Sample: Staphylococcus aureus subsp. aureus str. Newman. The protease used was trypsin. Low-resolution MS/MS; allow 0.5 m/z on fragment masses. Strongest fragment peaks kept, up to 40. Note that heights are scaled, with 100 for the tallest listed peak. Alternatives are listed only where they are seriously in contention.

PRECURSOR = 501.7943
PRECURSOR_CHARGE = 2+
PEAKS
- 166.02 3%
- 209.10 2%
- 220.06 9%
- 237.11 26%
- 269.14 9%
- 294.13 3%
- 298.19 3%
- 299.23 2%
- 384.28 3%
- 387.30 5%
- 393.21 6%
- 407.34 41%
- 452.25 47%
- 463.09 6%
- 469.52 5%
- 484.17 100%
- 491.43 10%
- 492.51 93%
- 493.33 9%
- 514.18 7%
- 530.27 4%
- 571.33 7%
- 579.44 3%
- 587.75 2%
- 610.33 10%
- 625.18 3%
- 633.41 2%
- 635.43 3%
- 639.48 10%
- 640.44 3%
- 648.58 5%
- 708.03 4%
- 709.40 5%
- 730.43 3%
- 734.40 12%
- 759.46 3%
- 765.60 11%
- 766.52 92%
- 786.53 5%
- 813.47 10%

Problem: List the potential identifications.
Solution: VHGVILDGGK[+8.0142], probability 99%

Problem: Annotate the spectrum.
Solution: 209.10 a2, 220.06 b2-NH3, 237.11 b2, 269.14 y3, 294.13 b3, 393.21 b4, 452.25 y9^2+, 492.51 parent-H2O^2+, 610.33 y6, 709.40 y7, 734.40 b7, 766.52 y8

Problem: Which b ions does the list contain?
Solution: b2, b3, b4 and b7.